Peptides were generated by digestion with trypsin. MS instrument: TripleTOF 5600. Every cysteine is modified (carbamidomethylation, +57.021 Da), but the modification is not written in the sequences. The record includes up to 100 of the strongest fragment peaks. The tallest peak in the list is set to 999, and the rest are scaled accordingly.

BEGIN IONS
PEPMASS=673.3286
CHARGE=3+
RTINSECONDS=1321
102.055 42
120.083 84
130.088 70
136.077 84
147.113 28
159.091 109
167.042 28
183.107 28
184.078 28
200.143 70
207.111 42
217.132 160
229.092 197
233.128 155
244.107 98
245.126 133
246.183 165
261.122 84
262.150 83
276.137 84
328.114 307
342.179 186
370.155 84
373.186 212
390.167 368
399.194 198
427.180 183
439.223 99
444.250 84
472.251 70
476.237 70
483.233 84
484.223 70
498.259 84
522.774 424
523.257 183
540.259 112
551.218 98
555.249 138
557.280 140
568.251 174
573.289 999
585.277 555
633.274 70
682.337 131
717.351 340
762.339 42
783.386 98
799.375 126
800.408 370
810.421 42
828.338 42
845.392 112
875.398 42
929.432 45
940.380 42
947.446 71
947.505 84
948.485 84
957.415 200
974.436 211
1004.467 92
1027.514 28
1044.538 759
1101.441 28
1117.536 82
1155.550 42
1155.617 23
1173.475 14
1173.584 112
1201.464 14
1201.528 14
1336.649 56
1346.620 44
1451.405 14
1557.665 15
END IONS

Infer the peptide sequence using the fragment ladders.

The precursor ion (m/z 673.3286, charge 3+) has a neutral mass of 2016.964 Da.

y ladder, read from the C-terminal end, beginning with water plus a proton (19.018):
y1 147.113: +128.095 = K
y2 246.183: +99.070 = V
y4 476.237: +230.054 = maybe D + D
y5 573.289: +97.052 = P
y7 800.408: +227.119 = a gap consistent with A + R, or L/I + N, or Q + V
y9 1044.538: +244.130 = a gap consistent with F + P, or L/I + M
y10 1173.584: +129.046 = E
y11 1336.649: +163.065 = Y
Interval from the last y ion to the full peptide (MH+): 681.32 = residues not identified by this step

b series, read from the N-terminus, starting from a proton (1.007):
b2 229.092: +228.085 = a gap consistent with M + P, or N + N
b3 342.179: +113.087 = L/I
b4 399.194: +57.015 = G
b5 585.277: +186.083 = W
b6 682.337: +97.060 = P
b7 845.392: +163.055 = Y
b8 974.436: +129.044 = E
b(n) 1346.620: +372.184 = residues not identified by this step

Across the two ladders, b 1346.620 to the complement of y 800.408: 128.05 = Q
Across the two ladders, b 1346.620 to the complement of y 573.289: 99.07 = V

Putting the steps together: {228.085}LGWPYE{244.130}QVP{230.054}VK. This is not a full sequence. I and L are not distinguished.

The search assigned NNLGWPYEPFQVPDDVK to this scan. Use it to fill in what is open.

228.085: NN, 228.086 by calculation
244.130: PF, 244.121 by calculation
230.054: DD, 230.054 by calculation
Total: 2016.958 Da calculated, 2016.964 Da from the precursor.

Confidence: 99%
Interpreted peaks: 573.289 is y5, 1044.538 is y9, 585.277 is b5, 522.774 is y9++, 800.408 is y7, 390.167 is internal PYE, 717.351 is y12++, 328.114 is internal PDD, 373.186 is internal PFQ, 974.436 is b8, 957.415 is b8-NH3, 399.194 is b4, 229.092 is b2, 342.179 is b3, 427.180 is internal VPDD, 568.251 is b5-NH3, 246.183 is y2, 217.132 is internal PF-CO, 233.128 is internal PY-CO, 557.280 is a5, 245.126 is internal PF, 682.337 is b6, 1173.584 is y10, 845.392 is b7, 159.091 is imm W, 783.386 is y7-NH3, 244.107 is internal GW, 120.083 is imm F, 136.077 is imm Y, 261.122 is internal PY, 276.137 is internal FQ, 130.088 is y1-NH3, 476.237 is y4, 1336.649 is y11, 1346.620 is b11, 102.055 is imm E, 1155.550 is y10-H2O, 147.113 is y1, 1027.514 is y9-NH3, 1201.528 is b10-NH3